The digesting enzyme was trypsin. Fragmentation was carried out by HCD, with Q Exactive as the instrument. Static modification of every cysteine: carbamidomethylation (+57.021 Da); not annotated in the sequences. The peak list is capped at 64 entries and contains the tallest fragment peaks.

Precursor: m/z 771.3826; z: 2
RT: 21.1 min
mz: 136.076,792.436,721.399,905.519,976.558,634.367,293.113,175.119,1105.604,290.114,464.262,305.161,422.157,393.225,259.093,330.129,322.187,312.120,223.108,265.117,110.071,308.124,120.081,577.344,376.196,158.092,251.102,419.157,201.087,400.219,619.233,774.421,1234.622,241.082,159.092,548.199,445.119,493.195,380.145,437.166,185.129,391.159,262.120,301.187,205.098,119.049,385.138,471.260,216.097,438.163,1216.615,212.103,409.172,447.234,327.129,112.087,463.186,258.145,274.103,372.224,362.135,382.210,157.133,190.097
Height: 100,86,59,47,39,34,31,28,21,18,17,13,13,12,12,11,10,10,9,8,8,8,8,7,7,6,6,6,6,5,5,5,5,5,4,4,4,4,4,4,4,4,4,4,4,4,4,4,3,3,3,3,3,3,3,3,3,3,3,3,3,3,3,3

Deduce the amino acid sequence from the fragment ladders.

A neutral mass of 1540.751 Da follows from the precursor at m/z 771.3826 with charge 2+.

The y ladder begins at 19.018 (water plus a proton) and is read from the C-terminus:
y1 175.119: +156.101 = R
y2 322.187: +147.068 = F
y3 393.225: +71.038 = A
y4 464.262: +71.037 = A
y5 577.344: +113.082 = L/I
y6 634.367: +57.023 = G
y7 721.399: +87.032 = S
y8 792.436: +71.037 = A
y9 905.519: +113.083 = L/I
y10 976.558: +71.039 = A
y11 1105.604: +129.046 = E
End of the y ladder to MH+: 436.15 = a gap (residues unknown)

In the b series, reading runs from the N-terminus and begins at a proton (1.007):
b 308.124: +307.117 = a gap (could be C(+57.02) + F, in either order)
b 437.166: +129.042 = E

From these steps alone: <gap 307.117>EEALASGLAAFR. Leu and Ile weigh the same, so both are written L.

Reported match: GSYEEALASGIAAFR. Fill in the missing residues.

307.117 Da is GSY, whose residues add up to 307.117.
Its calculated mass is 1540.752 Da, and the precursor gives 1540.751.

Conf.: near certain
Ion assignments: 175.119 [y1], 322.187 [y2], 393.225 [y3], 464.262 [y4], 577.344 [y5], 634.367 [y6], 721.399 [y7], 792.436 [y8], 905.519 [y9], 976.558 [y10], 1105.604 [y11], 308.124 [b3], 437.166 [b4], 158.092 [y1-NH3], 305.161 [y2-NH3], 376.196 [y3-NH3], 447.234 [y4-NH3], 774.421 [y8-H2O], 290.114 [b3-H2O], 419.157 [b4-H2O], 548.199 [b5-H2O], 619.233 [b6-H2O], 409.172 [a4], 157.133 [int(AL-CO)], 185.129 [int(AL)], 201.087 [int(EA)], 216.097 [int(ASG)], 223.108 [int(SY-CO)], 241.082 [int(EE-H2O)], 251.102 [int(SY)], 258.145 [int(SGI)], 259.093 [int(EE)], 265.117 [int(YE-CO)], 293.113 [int(YE)], 312.120 [int(EEA-H2O)], 330.129 [int(EEA)], 362.135 [int(SYE-H2O)], 380.145 [int(SYE)], 422.157 [int(YEE)], 493.195 [int(YEEA)], 112.087 [imm(R-NH3)], 120.081 [imm(F)], 136.076 [imm(Y)]